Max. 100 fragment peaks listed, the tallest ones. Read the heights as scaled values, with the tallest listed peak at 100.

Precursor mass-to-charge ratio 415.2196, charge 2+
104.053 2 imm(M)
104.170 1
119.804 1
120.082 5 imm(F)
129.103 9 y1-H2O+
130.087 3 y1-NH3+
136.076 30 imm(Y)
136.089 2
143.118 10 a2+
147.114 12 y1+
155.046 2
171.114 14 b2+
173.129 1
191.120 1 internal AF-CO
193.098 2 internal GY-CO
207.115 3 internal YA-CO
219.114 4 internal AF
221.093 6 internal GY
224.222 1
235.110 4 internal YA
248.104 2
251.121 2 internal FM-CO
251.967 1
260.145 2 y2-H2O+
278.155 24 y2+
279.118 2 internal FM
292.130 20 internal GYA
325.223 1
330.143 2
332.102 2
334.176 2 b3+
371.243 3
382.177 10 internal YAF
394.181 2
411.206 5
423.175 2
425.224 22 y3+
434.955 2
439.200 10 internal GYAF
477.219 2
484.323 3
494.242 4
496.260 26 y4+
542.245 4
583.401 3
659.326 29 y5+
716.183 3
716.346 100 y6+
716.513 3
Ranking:
1) LGYAFMK, probability 0.99
Modifications: none
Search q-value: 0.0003
Observed mass: 828.425 Da
Termini: one end was not made by the enzyme

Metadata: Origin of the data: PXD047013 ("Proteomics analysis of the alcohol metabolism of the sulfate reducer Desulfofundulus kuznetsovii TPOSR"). The sample was taken from Desulfofundulus sp. TPOSR. The sample: strain: TPOSR (DSM 110707); genome: GCF_011393055.1; material: cells; treatment: lactate (20 mM) as electron donor; time: mid-exponential phase. Digestion of the proteins employed trypsin. MS2 spectra: HCD, acquired on Orbitrap Exploris 480.